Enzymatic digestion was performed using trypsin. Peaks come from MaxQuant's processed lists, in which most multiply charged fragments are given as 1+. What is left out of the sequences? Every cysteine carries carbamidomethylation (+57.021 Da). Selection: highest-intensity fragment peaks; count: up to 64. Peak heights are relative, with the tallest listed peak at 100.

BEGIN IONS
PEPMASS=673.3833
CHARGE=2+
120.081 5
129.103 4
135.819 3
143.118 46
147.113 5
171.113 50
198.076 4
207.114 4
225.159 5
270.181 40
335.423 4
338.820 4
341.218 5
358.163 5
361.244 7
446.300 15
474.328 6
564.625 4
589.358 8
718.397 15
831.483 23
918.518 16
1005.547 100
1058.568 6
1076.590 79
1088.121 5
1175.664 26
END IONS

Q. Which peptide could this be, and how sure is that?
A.
- GIVASSLEDLLTK - 0.99

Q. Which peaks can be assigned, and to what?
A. {"y1": 147.113, "y3": 361.244, "y4": 474.328, "y5": 589.358, "y6": 718.397, "y7": 831.483, "y8": 918.518, "y9": 1005.547, "y10": 1076.590, "y11": 1175.664, "b2": 171.113, "b3": 270.181, "b4": 341.218, "y1-H2O": 129.103, "y10-H2O": 1058.568, "a2": 143.118, "int. LED": 358.163}

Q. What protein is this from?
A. DNAation factor subunit alpha (LOC113497979, A0A7E5VZC1, Trichoplusia ni), residues 21 to 33.

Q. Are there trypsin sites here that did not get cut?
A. No, none.

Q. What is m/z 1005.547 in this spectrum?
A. The ion y9 gives the peak at m/z 1005.547; it corresponds to the last 9 residues (SSLEDLLTK), charge 1+.

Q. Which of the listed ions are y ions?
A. y1, y3, y4, y5, y6, y7, y8, y9, y10 and y11.